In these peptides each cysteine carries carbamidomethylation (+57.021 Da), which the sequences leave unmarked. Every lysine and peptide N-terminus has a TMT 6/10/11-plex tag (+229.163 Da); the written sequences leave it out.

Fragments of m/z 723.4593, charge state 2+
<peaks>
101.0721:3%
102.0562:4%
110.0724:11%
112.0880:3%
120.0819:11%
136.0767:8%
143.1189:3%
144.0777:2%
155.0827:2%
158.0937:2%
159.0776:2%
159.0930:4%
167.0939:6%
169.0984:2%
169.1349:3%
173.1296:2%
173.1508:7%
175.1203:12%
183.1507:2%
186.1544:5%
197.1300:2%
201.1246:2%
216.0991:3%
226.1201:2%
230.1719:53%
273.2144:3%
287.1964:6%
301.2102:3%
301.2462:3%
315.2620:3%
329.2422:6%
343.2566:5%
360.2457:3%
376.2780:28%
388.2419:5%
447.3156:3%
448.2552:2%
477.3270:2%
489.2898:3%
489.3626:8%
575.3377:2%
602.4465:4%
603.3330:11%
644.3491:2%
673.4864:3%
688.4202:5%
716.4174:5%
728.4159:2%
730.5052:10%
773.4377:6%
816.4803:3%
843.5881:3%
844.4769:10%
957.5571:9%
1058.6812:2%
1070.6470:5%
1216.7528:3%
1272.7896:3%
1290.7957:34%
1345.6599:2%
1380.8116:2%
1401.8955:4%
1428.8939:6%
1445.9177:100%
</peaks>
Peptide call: GTTNLGALLK
ID confidence: secure
Elemental formula: C59[13C]8H118N14[15N]2O18
Monoisotopic mass: 1444.9019 Da
Mass error: +1.5 ppm
Share of listed intensity explained: 59%
Cleavages seen: 9 of 9
Taxon: Cupriavidus necator
Precursor neutral mass: 1444.904 Da
Cleavage: one end was not made by the enzyme
Stretches of unproven order: none
Identified fragments: {"1445.9177": "parent+", "230.1719": "intact tag", "376.2780": "y_1+", "603.3330": "b_4+", "730.5052": "y_5+", "844.4769": "b_7+", "957.5571": "b_8+", "489.3626": "y_2+", "287.1964": "b_1+", "773.4377": "b_6+", "716.4174": "b_5+", "688.4202": "a_5+", "1070.6470": "b_9+", "388.2419": "b_2+", "602.4465": "y_3+", "673.4864": "y_4+", "843.5881": "y_6+", "489.2898": "b_3+", "360.2457": "a_2+", "816.4803": "a_7+", "1058.6812": "y_8+", "575.3377": "a_4+"}

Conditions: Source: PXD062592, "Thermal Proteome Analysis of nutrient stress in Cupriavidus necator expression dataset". The sample was obtained from Cupriavidus necator H16. Experimental condition: strain: H16; material: cells. Protein cleavage by trypsin. MS used: Q Exactive. Peaks come from MaxQuant's processed lists, in which most multiply charged fragments are given as 1+.